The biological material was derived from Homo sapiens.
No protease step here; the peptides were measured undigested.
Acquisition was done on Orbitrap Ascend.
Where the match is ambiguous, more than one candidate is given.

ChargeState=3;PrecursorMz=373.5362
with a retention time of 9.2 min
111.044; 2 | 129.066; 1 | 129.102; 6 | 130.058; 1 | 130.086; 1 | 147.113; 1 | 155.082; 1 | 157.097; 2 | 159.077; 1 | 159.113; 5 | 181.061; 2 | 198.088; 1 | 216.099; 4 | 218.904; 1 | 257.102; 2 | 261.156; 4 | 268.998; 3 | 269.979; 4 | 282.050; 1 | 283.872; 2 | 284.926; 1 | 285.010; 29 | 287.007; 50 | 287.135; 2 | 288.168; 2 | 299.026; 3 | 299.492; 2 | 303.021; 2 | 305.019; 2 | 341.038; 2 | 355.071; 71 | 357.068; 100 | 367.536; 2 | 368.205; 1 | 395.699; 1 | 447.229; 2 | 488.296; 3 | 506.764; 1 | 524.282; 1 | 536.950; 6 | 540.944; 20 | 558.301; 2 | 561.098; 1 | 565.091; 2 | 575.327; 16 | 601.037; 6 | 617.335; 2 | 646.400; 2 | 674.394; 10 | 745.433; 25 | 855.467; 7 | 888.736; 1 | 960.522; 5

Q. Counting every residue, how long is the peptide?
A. It has 11 residues.

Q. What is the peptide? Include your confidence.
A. ASSQAVSNARK (prob. 0.99)

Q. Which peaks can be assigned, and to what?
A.
m/z 129.102: y1-H2O
m/z 130.086: y1-NH3
m/z 147.113: y1
m/z 159.077: b2
m/z 288.168: y5(2+)
m/z 367.536: p-H2O(3+)
m/z 488.296: y4
m/z 524.282: y10(2+)
m/z 558.301: y5-NH3
m/z 575.327: y5
m/z 674.394: y6
m/z 745.433: y7
m/z 960.522: y9

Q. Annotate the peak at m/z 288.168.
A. m/z 288.168 is assigned as y5(2+), that is, the last 5 residues (SNARK), charge 2+.

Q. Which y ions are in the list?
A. y1, y4, y5, y6, y7, y9 and y10.